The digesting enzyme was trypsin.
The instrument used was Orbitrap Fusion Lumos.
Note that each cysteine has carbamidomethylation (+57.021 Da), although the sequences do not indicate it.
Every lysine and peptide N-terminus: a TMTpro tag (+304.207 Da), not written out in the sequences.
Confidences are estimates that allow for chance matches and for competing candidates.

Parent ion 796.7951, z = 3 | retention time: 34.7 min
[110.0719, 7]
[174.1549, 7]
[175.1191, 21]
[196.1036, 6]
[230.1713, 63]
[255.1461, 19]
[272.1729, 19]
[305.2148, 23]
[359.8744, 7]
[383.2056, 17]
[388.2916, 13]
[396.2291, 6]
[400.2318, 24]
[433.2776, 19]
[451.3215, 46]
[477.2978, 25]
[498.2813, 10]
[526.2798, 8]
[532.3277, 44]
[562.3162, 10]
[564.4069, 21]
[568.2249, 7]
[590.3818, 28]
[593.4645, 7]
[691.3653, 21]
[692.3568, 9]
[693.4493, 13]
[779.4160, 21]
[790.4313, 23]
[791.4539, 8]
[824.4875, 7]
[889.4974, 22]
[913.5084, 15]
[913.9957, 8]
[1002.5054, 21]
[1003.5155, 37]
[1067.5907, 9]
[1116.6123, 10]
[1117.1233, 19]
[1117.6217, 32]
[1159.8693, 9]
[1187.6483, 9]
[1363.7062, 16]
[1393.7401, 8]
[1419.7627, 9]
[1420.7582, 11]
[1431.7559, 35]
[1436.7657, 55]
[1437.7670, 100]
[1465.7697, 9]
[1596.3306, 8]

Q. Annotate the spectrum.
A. 451.3215 -> y1 +K, 564.4069 -> y2 +L, 693.4493 -> y3 +E, 824.4875 -> y4 +M, 1067.5907 -> y6 +EN, 433.2776 -> b1 +Q, 562.3162 -> b2 +E, 691.3653 -> b3 +E, 790.4313 -> b4 +V, 889.4974 -> b5 +V, 791.4539 -> y8-NH3++, 305.2148 -> cleaved tag

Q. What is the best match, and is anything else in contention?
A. QEEVVKENMELK (confidence 0.99)

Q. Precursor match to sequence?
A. The computed m/z is 796.7923; the error is therefore +3.5 ppm.